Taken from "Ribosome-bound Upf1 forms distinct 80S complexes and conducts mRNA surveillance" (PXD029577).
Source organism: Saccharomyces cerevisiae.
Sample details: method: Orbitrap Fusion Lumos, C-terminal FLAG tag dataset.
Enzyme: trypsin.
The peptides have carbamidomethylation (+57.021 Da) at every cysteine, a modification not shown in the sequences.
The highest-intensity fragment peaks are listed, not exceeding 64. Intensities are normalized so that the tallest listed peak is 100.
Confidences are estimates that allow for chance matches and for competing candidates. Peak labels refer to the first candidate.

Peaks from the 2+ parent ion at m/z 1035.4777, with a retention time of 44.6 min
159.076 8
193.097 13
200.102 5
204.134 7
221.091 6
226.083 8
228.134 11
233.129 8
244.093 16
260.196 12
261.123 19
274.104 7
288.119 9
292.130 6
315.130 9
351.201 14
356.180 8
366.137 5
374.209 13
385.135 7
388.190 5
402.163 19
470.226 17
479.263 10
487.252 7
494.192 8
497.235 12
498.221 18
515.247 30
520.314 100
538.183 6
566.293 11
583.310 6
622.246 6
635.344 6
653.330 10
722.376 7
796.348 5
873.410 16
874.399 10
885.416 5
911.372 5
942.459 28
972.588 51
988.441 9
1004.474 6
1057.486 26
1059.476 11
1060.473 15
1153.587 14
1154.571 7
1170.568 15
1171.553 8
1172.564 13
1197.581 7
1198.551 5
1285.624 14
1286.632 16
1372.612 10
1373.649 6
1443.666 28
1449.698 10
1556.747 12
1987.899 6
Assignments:
ion	m/z
y2 +GK	204.134
y3 +F	351.201
y5 +GA	479.263
y6 +S	566.293
y7 +S	653.330
y9 +GY	873.410
y10 +D	988.441
y11 +A	1059.476
y12 +L	1172.564
y13 +L	1285.624
b2 +GY	221.091
b5 +SDA	494.192
b6 +Q	622.246
y12-H2O	1154.571
a2	193.097
y13 isotope	1286.632
Possible peptides: {"GYSDAQYLLADGYSSGAFGK": "confident, 99%"}
Mods: none
Chemical formula: C93H132N22O32
Monoisotopic mass: 2068.9378 Da
Precursor mass error: +1.5 ppm
Backbone bonds with an ion: 13 of 19
Protein: Chitin synthase regulator SKT5 (SKT5, P34226)
Residues: 269-288
Observed mass: 2068.941 Da
Order not shown by the fragments: G1-Y2, S3-A5, G12-Y13, G16-A17, G19-K20